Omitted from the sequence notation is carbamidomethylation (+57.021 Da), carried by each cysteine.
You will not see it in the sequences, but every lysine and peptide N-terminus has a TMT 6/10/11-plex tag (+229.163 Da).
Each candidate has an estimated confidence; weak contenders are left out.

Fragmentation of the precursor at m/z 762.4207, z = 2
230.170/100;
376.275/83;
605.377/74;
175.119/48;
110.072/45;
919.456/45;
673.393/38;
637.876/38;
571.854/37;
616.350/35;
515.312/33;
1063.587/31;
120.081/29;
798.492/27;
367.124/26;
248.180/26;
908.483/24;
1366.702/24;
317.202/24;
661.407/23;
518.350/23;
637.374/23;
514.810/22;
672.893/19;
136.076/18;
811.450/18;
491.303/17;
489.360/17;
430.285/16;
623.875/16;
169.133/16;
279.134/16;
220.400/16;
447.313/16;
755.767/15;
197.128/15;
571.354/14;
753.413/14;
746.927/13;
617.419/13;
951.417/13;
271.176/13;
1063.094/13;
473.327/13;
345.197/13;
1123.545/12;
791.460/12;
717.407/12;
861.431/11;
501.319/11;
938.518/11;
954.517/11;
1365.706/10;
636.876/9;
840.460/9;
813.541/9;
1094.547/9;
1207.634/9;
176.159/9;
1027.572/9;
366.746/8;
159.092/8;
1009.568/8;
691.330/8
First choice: SLADTSDFGILR
ID confidence: 0.99
Chemical formula: C64[13C]4H111N16[15N]O22 | Share of listed intensity explained: 34% | Bonds covered: 7 of 11 | Protein match: ACT domain-containing protein (DQK91_07130, A0A6P1ZK42) | Peptide ends: one end was not made by the enzyme
Labelled peaks: 120.081 = imm. F, 175.119 = y1, 230.170 = intact tag, 271.176 = y2-NH3, 317.202 = b1, 430.285 = b2, 473.327 = a3, 501.319 = b3, 605.377 = y5, 616.350 = b4, 753.413 = prec-H2O++, 908.483 = y8, 919.456 = b7, 1094.547 = y10, 1123.545 = b9, 1207.634 = y11

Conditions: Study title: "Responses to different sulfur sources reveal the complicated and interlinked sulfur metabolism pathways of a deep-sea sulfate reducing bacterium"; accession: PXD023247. Organism of origin: Oceanidesulfovibrio marinus. The sample: run type: fraction series; strain: CS1; material: cells. For digestion, trypsin was used. Measured on Q Exactive Plus (HCD).